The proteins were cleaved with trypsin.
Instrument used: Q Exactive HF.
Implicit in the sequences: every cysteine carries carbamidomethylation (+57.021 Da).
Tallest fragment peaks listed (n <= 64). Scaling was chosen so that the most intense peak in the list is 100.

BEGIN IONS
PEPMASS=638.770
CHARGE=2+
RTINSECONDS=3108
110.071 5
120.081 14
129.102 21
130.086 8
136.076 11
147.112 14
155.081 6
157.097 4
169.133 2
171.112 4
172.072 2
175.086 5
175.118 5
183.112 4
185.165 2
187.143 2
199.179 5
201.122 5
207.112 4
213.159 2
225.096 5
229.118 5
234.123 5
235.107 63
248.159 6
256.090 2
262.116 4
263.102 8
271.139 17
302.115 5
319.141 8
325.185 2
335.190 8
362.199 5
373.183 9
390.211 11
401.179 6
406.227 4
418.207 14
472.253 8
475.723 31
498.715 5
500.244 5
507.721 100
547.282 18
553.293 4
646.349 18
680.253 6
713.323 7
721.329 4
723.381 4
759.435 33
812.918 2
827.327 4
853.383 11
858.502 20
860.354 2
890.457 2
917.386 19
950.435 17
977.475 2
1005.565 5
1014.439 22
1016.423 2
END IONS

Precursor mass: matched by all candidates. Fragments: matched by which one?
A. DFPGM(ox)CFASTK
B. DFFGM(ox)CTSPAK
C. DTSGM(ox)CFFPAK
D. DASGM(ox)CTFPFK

Choice A (DFPGM(ox)CFASTK). How many b and y ions match? 11 for A, 4 for B, 1 for C and 1 for D.

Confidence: 0.99
Assigned peaks: 147.11: y1 | 248.16: y2 | 335.19: y3 | 406.23: y4 | 553.29: y5 | 713.32: y6 | 860.35: y7 | 917.39: y8 | 1014.44: y9 | 507.72: y9^2 | 263.10: b2 | 129.10: y1-18 | 130.09: y1-17 | 853.38: y8-64 | 950.44: y9-64 | 475.72: y9-64^2 | 498.72: y9-18^2 | 235.11: a2 | 155.08: int. PG | 302.12: int. PGM(ox) | 680.25: int. PGM(ox)CFA | 120.08: immonium F
Further peaks fit a co-eluting peptide: VGNFVLVANNTK (2+, m/z 638.36): 157.10: b2 | 271.14: b3 | 362.20: y3 | 418.21: b4 | 547.28: y5 | 646.35: y6 | 759.44: y7 | 858.50: y8 | 1005.57: y9